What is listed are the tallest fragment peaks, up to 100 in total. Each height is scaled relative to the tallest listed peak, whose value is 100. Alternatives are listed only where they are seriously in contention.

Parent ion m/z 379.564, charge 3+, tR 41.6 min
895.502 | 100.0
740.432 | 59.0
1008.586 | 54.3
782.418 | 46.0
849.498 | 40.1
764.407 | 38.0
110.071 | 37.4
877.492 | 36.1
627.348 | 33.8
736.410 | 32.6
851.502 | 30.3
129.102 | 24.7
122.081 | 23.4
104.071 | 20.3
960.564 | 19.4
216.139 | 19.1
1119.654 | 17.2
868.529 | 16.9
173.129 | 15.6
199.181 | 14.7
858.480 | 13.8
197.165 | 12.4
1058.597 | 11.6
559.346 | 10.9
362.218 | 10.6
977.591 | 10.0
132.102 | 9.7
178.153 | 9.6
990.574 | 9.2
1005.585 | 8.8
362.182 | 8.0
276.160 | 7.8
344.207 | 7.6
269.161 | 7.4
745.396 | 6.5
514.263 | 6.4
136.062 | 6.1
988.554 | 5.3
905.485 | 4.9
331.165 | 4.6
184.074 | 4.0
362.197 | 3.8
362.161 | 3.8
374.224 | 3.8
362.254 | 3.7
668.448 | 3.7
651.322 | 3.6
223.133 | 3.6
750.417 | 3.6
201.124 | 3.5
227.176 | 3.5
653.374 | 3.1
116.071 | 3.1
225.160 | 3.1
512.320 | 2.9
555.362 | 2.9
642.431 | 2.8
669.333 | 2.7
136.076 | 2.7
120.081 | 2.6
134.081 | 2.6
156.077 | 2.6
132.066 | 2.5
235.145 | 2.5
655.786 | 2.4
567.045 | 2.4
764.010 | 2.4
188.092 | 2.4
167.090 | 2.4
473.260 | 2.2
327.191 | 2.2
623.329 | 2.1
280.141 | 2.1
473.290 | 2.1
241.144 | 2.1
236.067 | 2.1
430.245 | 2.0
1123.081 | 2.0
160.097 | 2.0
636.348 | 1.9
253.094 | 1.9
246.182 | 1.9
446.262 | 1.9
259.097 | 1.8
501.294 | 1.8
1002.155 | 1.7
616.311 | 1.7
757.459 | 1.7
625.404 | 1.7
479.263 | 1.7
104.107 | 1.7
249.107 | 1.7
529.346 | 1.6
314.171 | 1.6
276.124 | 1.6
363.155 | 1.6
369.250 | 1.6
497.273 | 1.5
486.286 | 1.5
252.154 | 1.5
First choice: KIIERLDHL - secure, 99%
Calculated mass: 1135.6713 Da
Matched intensity: 45%
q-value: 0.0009
Precursor neutral mass: 1135.670 Da
Residues the ladder does not order: L6-D7
Labelled peaks: Imm-H = 110.071, y1 = 132.102, int(II-28) = 199.181, b2-17 = 225.160, int(II) = 227.176, int(DH) = 253.094, y2 = 269.161, y5^2 = 327.191, y4-18 = 479.263, y4 = 497.273, int(IIER) = 512.320, int(ERLD) = 514.263, y5-17 = 636.348, y5 = 653.374, y6-18 = 764.407, y6 = 782.418, b7-17 = 851.502, b7 = 868.529, y7-18 = 877.492, y7 = 895.502, a8 = 977.591, b8-17 = 988.554, y8-18 = 990.574, b8 = 1005.585, y8 = 1008.586

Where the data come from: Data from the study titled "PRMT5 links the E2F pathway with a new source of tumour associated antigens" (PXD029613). Source species: Homo sapiens. Conditions of this sample: strain: HCT116; material: colon cancer cells. A protease was not used on the sample before the peptides were measured. The spectra were recorded on Orbitrap Fusion Lumos.